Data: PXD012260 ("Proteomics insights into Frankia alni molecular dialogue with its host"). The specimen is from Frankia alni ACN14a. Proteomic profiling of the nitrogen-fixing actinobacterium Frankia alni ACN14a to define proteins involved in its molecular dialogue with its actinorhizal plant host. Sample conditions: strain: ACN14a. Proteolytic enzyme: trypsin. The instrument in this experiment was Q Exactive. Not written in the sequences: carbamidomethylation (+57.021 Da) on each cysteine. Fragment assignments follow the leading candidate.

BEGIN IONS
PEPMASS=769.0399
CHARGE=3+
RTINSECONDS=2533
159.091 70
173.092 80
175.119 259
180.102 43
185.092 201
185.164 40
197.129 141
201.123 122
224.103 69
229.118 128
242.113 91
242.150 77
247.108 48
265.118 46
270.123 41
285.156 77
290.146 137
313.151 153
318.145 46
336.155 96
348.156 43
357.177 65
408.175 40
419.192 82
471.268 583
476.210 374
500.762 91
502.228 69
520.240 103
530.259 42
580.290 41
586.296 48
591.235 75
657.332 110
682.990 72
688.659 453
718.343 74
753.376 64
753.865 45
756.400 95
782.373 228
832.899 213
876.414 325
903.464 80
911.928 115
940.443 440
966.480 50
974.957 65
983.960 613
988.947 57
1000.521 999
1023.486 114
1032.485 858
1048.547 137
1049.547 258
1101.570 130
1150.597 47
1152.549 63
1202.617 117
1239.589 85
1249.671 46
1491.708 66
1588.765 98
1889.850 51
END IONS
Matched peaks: {"y1": 175.12, "y2": 290.15, "y3": 419.19, "y4": 476.21, "y5": 591.24, "y10²⁺": 580.29, "y12²⁺": 718.34, "y13²⁺": 753.87, "y14²⁺": 782.37, "y15²⁺": 832.90, "y16²⁺": 876.41, "y17²⁺": 911.93, "y18²⁺": 940.44, "y19²⁺": 983.96, "y20²⁺": 1032.49, "y20³⁺": 688.66, "b3": 242.15, "y19-H2O²⁺": 974.96, "y20-H2O²⁺": 1023.49, "PS internal": 185.09, "VP internal": 197.13, "VE-CO internal": 201.12, "PSG-H2O internal": 224.10, "VE internal": 229.12, "PSG internal": 242.11, "PSGA internal": 313.15, "AFE internal": 348.16}
Rank 1: AAVPSGASTGAFEAVELRDGEDR, 0.99
Mods: none
Calculated mass: 2304.0982 Da
From protein: Enolase (eno, Q0RCG8)
Species: Frankia alni
Neutral mass: 2304.098 Da
Order taken from the database: A1-V3, F12-E13, A14-R18
Probably mixed in: TAYTTPFVADPAQR, charge 2, m/z 769.39; its peaks: b2 173.09, b3 336.16, y4 471.27, y5 586.30, y6 657.33, y7 756.40, y8 903.46, y9 1000.52, y10 1101.57, y11 1202.62